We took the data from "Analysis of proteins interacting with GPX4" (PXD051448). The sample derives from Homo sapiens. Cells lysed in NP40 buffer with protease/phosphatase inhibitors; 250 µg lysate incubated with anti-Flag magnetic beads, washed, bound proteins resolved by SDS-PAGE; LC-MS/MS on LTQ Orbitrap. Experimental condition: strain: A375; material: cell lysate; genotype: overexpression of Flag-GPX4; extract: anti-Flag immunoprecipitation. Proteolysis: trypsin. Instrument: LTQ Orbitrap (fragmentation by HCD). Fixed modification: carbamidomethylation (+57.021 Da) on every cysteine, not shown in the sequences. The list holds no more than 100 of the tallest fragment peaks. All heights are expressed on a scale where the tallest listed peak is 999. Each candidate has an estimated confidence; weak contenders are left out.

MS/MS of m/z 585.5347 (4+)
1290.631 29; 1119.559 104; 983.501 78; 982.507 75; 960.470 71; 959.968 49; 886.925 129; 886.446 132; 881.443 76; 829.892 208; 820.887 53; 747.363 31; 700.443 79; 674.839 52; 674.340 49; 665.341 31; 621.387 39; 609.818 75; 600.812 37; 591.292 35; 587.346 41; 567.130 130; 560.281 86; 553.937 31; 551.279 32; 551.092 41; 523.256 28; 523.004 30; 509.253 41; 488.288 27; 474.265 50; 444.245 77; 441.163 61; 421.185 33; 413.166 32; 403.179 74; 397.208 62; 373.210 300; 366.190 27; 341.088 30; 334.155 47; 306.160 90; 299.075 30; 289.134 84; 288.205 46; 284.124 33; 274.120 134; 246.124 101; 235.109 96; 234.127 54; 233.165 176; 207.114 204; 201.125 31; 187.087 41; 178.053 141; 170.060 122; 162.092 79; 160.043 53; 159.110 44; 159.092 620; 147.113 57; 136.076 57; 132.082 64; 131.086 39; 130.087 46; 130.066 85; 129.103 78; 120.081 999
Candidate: FSWFID(-h2o)DVEVHTAQTHAPEK - 40%; FSWFIDD(-h2o)VEVHTAQTHAPEK - 40%
Observed mass: 2338.110 Da
Labelled peaks for the first candidate:
Imm-F 120.08
Imm-W 159.09
y3 373.21
y15^2 829.89
a2 207.11
int SW 274.12
y16^2 886.45
y10 1119.56
int SW-28 246.12
b2 235.11
int WF-28 306.16
y10^2 560.28
y2-17^2 130.07
y9 M+1 983.50
y1-18 129.10
y4 444.25
y8 881.44
y11^2 609.82
y9 982.51
b3-18 403.18
y17^2 M+1 960.47
int D(-h2o)DVE 441.16
y1 147.11
b14-17^2 820.89
y12^2 M+1 674.84
y12^2 674.34
y17^2 959.97
int WF 334.16
y1-17 130.09
y11-18^2 600.81
y16^3 591.29
b3 421.19
y10-18^2 551.28
y12-18^2 665.34